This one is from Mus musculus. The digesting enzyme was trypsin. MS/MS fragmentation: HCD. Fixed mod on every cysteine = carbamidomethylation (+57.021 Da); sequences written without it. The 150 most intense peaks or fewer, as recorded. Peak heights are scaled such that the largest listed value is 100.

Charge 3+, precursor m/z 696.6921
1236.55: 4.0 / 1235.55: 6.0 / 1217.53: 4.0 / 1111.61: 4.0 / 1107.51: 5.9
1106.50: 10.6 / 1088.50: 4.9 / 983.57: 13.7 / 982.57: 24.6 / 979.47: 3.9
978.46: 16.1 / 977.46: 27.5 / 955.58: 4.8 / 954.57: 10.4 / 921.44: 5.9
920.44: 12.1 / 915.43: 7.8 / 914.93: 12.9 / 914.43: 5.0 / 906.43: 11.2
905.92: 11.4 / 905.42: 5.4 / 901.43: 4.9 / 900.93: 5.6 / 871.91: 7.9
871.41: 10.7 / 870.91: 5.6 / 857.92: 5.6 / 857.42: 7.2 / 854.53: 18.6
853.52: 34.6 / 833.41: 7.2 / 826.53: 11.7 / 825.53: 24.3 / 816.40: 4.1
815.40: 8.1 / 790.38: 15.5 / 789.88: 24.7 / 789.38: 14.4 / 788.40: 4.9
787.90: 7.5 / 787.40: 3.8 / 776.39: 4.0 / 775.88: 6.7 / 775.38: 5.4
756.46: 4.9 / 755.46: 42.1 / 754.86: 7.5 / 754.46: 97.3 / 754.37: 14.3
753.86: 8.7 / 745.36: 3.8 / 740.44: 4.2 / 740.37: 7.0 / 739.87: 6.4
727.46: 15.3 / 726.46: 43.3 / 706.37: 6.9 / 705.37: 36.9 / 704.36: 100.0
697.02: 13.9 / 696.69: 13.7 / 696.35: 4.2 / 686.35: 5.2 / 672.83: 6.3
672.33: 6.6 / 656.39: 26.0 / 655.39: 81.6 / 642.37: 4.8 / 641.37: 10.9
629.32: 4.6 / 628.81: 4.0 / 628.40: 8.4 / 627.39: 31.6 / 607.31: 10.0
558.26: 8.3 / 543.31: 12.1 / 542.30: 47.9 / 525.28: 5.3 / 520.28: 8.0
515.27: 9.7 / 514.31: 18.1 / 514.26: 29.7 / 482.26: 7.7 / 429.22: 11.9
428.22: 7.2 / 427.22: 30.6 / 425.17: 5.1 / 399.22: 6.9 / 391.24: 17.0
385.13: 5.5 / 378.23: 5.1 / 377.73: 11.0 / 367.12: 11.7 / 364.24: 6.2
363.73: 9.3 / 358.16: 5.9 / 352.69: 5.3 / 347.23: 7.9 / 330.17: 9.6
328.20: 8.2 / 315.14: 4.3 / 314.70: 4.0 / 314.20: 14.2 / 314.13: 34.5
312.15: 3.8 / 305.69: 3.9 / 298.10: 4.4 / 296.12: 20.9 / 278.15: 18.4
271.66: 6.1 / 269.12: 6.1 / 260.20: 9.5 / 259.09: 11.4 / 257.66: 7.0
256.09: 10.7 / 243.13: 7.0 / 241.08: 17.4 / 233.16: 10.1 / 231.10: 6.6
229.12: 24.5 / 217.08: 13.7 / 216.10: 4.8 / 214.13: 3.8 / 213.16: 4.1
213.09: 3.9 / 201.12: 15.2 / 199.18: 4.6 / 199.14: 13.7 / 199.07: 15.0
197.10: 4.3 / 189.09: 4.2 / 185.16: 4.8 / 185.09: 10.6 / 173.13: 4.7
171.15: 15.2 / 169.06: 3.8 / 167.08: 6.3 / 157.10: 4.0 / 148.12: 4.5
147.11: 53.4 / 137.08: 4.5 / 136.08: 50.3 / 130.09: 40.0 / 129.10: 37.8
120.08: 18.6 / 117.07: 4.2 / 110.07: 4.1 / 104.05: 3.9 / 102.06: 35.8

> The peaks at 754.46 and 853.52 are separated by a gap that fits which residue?
The gap equals 99.06 and corresponds to valine (V), which has a residue mass of 99.07.

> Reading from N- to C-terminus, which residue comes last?
Lysine (K)

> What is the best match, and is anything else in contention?
GRSQLIVVEEGSEPSELMK (prob. 99%)

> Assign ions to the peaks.
102.06 [immonium E]; 104.05 [immonium M]; 129.10 [y1-H2O]; 130.09 [y1-NH3]; 147.11 [y1]; 148.12 [y1 isotope]; 157.10 [internal PS-CO]; 167.08 [internal PS-H2O]; 171.15 [internal VV-CO]; 185.09 [internal PS]; 185.16 [internal IV-CO]; 189.09 [internal SE-CO]; 197.10 [b2-NH3]; 199.07 [internal SE-H2O]; 199.14 [internal VV]; 201.12 [internal VE-CO]; 213.16 [internal IV]; 214.13 [b2]; 216.10 [internal SQ]; 217.08 [internal SE]; 229.12 [internal VE]; 231.10 [internal EE-CO]; 241.08 [internal EE-H2O]; 243.13 [internal EL]; 259.09 [internal EE]; 271.66 [b5++]; 278.15 [y2]; 296.12 [internal SEP-H2O]; 312.15 [internal SEL-H2O]; 314.13 [internal SEP]; 315.14 [internal SEP isotope]; 328.20 [b6++]; 330.17 [internal SEL]; 352.69 [y6++]; 358.16 [internal VEE]; 377.73 [b7++]; 378.23 [b7++ isotope]; 391.24 [y3]; 427.22 [internal PSEL]; 428.22 [internal PSEL isotope]; 429.22 [b4]; 514.31 [a5]; 520.28 [y4]; 525.28 [b5-NH3]; 542.30 [b5]; 543.31 [b5 isotope]; 558.26 [internal PSELM]; 607.31 [y5]; 627.39 [a6]; 628.40 [a6 isotope]; 655.39 [b6]; 656.39 [b6 isotope]; 686.35 [y6-H2O]; 704.36 [y6]; 705.37 [y6 isotope]; 706.37 [y6 2nd isotope]; 726.46 [a7]; 727.46 [a7 isotope]; 754.46 [b7]; 755.46 [b7 isotope]; 756.46 [b7 2nd isotope]; 815.40 [y7-H2O]; 816.40 [y7-H2O isotope]; 825.53 [a8]; 826.53 [a8 isotope]; 833.41 [y7]; 853.52 [b8]; 854.53 [b8 isotope]; 920.44 [y8]; 921.44 [y8 isotope]; 954.57 [a9]; 955.58 [a9 isotope]; 977.46 [y9]; 978.46 [y9 isotope]; 979.47 [y9 2nd isotope]; 982.57 [b9]; 983.57 [b9 isotope]; 1088.50 [y10-H2O]; 1106.50 [y10]; 1107.51 [y10 isotope]; 1111.61 [b10]; 1217.53 [y11-H2O]; 1235.55 [y11]; 1236.55 [y11 isotope]

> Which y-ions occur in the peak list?
y1, y2, y3, y4, y5, y6, y7, y8, y9, y10 and y11.

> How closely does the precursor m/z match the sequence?
Against the calculated m/z of 696.6929, the error is -1.1 ppm.

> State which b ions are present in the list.
b2, b4, b5, b6, b7, b8, b9 and b10.

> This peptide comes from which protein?
Scinderin (Scin, Q60604), residues 204 to 222.